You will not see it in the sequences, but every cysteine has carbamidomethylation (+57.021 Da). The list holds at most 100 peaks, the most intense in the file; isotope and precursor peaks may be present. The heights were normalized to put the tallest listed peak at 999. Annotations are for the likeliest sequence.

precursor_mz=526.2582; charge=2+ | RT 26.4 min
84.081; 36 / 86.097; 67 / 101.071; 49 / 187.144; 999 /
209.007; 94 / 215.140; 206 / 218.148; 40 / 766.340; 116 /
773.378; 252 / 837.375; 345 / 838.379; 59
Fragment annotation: 218.148 y2, 766.340 y7, 837.375 y8, 215.140 b2, 773.378 y8-CH4SO, 187.144 a2, 84.081 imm(K-NH3), 86.097 imm(L/I), 101.071 imm(Q), 838.379 y8 isotope
Peptide: TIASQM[+15.9949]ADAK
How sure: 0.90
Competing matches: none close
Elemental formula: C42H74N12O17S; Error: +0.3 ppm; Backbone bonds with an ion: 3 of 9; Precursor neutral mass: 1050.502 Da; Residues whose order the peaks leave open: T1-I2, S4-D8, A9-K10

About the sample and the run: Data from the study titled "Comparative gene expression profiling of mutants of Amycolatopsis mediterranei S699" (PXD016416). organism=Amycolatopsis mediterranei S699. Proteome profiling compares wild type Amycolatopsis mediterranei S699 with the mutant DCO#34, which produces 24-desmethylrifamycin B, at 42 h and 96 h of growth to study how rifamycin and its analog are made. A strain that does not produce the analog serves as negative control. Sample details: material: cells. The proteins had been digested by trypsin. Recorded on Q Exactive.